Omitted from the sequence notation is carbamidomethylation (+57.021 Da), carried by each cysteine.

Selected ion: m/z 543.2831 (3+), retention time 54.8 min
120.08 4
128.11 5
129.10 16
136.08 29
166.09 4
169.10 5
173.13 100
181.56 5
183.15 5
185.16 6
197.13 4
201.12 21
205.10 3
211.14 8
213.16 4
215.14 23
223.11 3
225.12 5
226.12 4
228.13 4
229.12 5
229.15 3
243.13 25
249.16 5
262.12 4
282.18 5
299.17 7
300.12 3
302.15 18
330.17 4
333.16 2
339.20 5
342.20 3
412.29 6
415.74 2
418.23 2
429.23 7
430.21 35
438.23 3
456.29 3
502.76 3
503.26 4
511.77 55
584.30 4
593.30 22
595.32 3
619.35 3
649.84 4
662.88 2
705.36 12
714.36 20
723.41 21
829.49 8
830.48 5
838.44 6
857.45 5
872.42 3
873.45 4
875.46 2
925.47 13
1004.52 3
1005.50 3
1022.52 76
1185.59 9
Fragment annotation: 166.09: y1 | 595.32: y5 | 723.41: y6 | 838.44: y7 | 925.47: y8 | 1022.52: y9 | 511.77: y9++ | 1185.59: y10 | 593.30: y10++ | 649.84: y11++ | 714.36: y12++ | 201.12: b2 | 330.17: b3 | 1004.52: y9-H2O | 1005.50: y9-NH3 | 502.76: y9-H2O++ | 584.30: y10-H2O++ | 705.36: y12-H2O++ | 173.13: a2 | 215.14: internal EL-CO | 225.12: internal EL-H2O | 229.12: internal VE | 243.13: internal EL | 300.12: internal PSD | 342.20: internal VEL | 120.08: Imm-F | 136.08: Imm-Y
Best hit: TVELYPSDKRTTAF (confidence 99%)
Share of listed intensity explained: 69%
Cleavages seen: 9 of 13
Neutral mass: 1626.827 Da
Order not shown by the fragments: T1-V2, R10-A13

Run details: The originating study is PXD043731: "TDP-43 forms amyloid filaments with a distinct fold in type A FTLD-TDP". The biological source of the sample is Homo sapiens. The protein sample was treated with chymotrypsin for digestion. These are HCD spectra acquired on Orbitrap Eclipse.